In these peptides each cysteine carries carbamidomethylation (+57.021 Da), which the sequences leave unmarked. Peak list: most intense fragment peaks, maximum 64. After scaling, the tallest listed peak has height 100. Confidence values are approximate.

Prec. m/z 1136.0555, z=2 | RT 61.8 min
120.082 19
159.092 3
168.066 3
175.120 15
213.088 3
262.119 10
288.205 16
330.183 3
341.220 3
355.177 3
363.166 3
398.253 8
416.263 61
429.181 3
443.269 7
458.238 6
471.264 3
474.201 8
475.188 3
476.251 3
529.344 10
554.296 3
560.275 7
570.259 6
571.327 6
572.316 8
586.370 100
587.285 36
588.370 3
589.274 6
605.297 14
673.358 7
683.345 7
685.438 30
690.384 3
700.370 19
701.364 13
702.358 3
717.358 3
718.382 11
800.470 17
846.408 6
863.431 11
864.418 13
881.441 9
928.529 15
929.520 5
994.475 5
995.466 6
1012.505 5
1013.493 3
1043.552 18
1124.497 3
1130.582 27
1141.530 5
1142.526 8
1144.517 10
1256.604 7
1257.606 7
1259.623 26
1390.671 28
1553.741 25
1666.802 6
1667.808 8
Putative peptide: ETFNLLYMESDQDVGIQLR
Assignment confidence: 99%
Modifications: none | Elemental formula: C99H155N25O34S | Calculated monoisotopic mass: 2270.0889 Da | Precursor error: +3.3 ppm | Explained intensity: 80% | Source protein: Ephrin type-A receptor 1 (EPHA1, P21709) | Residues: 120-138 | Neutral mass: 2270.096 Da | Order taken from the database: E1-L5
Interpreted peaks:
m/z 586.370: y5+
m/z 416.263: y3+
m/z 587.285: b5-H2O+
m/z 685.438: y6+
m/z 1390.671: y12+
m/z 1130.582: y10+
m/z 1259.623: y11+
m/z 1553.741: y13+
m/z 700.370: b6-H2O+
m/z 120.082: immonium F
m/z 1043.552: y9+
m/z 800.470: y7+
m/z 288.205: y2+
m/z 175.120: y1+
m/z 928.529: y8+
m/z 605.297: b5+
m/z 864.418: b7-NH3+
m/z 718.382: b6+
m/z 863.431: b7-H2O+
m/z 262.119: int FN
m/z 529.344: y4+
m/z 881.441: b7+
m/z 474.201: b4-H2O+
m/z 1667.808: y14+ isotope
m/z 398.253: y3-H2O+
m/z 1666.802: y14+
m/z 995.466: b8-NH3+
m/z 1141.530: b9+
m/z 994.475: b8-H2O+
m/z 1012.505: y17-NH3++
m/z 476.251: int TFNL
m/z 341.220: int NLL
m/z 690.384: a6+
m/z 475.188: b4-NH3+
m/z 363.166: int TFN
m/z 1124.497: b9-NH3+
m/z 213.088: b2-H2O+

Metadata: Material from Homo sapiens was analysed. Protease used: trypsin. Fragmentation: HCD.